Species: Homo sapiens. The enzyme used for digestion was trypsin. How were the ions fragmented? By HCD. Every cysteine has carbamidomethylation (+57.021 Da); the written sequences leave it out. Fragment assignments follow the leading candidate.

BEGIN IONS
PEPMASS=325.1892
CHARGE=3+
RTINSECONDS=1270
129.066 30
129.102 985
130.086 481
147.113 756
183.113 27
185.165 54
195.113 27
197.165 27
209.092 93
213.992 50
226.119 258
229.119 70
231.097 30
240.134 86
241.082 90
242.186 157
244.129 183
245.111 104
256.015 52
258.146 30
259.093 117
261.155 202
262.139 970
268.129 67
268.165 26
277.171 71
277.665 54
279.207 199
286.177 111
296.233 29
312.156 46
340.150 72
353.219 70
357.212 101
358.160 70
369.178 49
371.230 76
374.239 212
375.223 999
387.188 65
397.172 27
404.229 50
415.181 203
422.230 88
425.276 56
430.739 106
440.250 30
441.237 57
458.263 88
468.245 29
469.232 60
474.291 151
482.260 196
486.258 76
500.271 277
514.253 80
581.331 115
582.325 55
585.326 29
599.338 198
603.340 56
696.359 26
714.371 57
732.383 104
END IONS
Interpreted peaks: 147.113 -> y1 | 262.139 -> y2 | 375.223 -> y3 | 474.291 -> y4 | 603.340 -> y5 | 732.383 -> y6 | 430.739 -> y7++ | 242.186 -> b2 | 371.230 -> b3 | 500.271 -> b4 | 599.338 -> b5 | 129.102 -> y1-H2O | 130.086 -> y1-NH3 | 244.129 -> y2-H2O | 245.111 -> y2-NH3 | 357.212 -> y3-H2O | 585.326 -> y5-H2O | 714.371 -> y6-H2O | 422.230 -> y7-NH3++ | 353.219 -> b3-H2O | 482.260 -> b4-H2O | 581.331 -> b5-H2O | 229.119 -> int. EV | 231.097 -> int. EE-CO | 240.134 -> int. KE-H2O | 241.082 -> int. EE-H2O | 258.146 -> int. KE | 259.093 -> int. EE | 340.150 -> int. EEV-H2O | 358.160 -> int. EEV | 369.178 -> int. KEE-H2O | 387.188 -> int. KEE | 486.258 -> int. KEEV
Assignment: LKEEVIN[+0.9840]K - 99%
Formula: C43H76N10O15
Precursor mass error: -3.5 ppm
Matched intensity: 75%
Backbone bonds with an ion: 7 of 7
Organism: Homo sapiens
Precursor neutral mass: 972.546 Da
Stretches of unproven order: none